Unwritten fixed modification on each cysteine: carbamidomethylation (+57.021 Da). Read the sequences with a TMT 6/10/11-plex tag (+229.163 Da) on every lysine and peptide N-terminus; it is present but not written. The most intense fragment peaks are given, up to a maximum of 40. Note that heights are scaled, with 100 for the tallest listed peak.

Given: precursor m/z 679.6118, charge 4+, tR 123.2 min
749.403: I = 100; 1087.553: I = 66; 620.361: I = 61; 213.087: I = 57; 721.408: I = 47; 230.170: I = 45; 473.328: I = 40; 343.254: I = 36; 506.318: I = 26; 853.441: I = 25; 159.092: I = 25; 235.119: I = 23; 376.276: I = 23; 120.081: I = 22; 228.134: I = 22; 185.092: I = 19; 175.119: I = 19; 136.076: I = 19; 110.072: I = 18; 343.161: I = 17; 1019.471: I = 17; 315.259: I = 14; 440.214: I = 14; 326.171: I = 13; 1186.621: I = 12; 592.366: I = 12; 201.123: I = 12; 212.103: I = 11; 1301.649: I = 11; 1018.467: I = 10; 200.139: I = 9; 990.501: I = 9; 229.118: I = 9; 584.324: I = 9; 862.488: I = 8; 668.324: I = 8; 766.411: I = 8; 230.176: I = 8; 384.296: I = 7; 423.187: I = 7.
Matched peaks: 175.119 -> y1, 766.411 -> y6, 853.441 -> y7, 990.501 -> y8, 1087.553 -> y9, 1186.621 -> y10, 1301.649 -> y11, 343.254 -> b1, 506.318 -> b2, 620.361 -> b3, 749.403 -> b4, 862.488 -> b5, 315.259 -> a1, 592.366 -> a3, 721.408 -> a4, 185.092 -> PD-CO internal, 200.139 -> IN-CO internal, 201.123 -> DI-CO internal, 213.087 -> PD internal, 228.134 -> IN internal, 229.118 -> DI internal, 235.119 -> PH internal, 326.171 -> IPD internal, 343.161 -> DIN internal, 440.214 -> PDIN internal, 668.324 -> PDINLD internal, 110.072 -> Imm-H, 136.076 -> Imm-Y, 230.170 -> cleaved tag
Suggested sequence: IYNEIPDINLDVPHSYSVLER
Certainty: high, 99%
Modified residues: only the fixed ones
Chemical formula: C120[13C]4H192N29[15N]O38
Precursor mass error: +2.3 ppm
Measured neutral mass: 2714.418 Da
Order taken from the database: P6-L10, Y16-E20

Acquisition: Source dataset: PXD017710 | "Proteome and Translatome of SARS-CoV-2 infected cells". Source species: Homo sapiens. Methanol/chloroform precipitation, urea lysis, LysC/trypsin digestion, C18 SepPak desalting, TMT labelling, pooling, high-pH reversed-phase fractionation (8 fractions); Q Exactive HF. The sample: run type: fraction series; material: cells; fraction: 4. Cleaved with trypsin. Spectra were acquired by HCD fragmentation; the instrument was Q Exactive HF.